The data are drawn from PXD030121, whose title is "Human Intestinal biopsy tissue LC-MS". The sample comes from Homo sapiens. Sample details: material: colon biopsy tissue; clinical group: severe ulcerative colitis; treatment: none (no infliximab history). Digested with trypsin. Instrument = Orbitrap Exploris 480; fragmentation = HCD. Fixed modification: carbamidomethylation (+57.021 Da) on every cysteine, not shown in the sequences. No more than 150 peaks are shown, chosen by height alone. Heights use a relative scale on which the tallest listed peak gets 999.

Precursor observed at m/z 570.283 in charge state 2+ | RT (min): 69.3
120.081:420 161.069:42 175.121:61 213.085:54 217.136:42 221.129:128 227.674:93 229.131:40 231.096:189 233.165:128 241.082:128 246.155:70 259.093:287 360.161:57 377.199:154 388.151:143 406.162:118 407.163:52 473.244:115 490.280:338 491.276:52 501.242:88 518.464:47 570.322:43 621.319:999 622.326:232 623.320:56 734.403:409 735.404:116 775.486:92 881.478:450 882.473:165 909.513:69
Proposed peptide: EEFIMLMAR
Posterior probability: 99%
Modified residues: none
Formula: C50H82N12O14S2
Calculated mass: 1138.5515 Da
Protein: Protein S100-A9 (S100A9, P06702)
Location: 77-85
Precursor neutral mass: 1138.551 Da
Termini: one end was not made by the enzyme
Order not shown by the fragments: none
Peaks accounted for:
y(1) 175.12
y(2) 246.16
y(3) 377.20
y(4) 490.28
y(5) 621.32
y(6) 734.40
y(7) 881.48
b(2) 259.09
b(3) 406.16
y(2)-17 229.13
b(2)-18 241.08
b(3)-18 388.15
b(4)-18 501.24
a(2) 231.10
Imm-F 120.08
b(3) M+1 407.16
y(5) M+1 622.33
y(6) M+1 735.40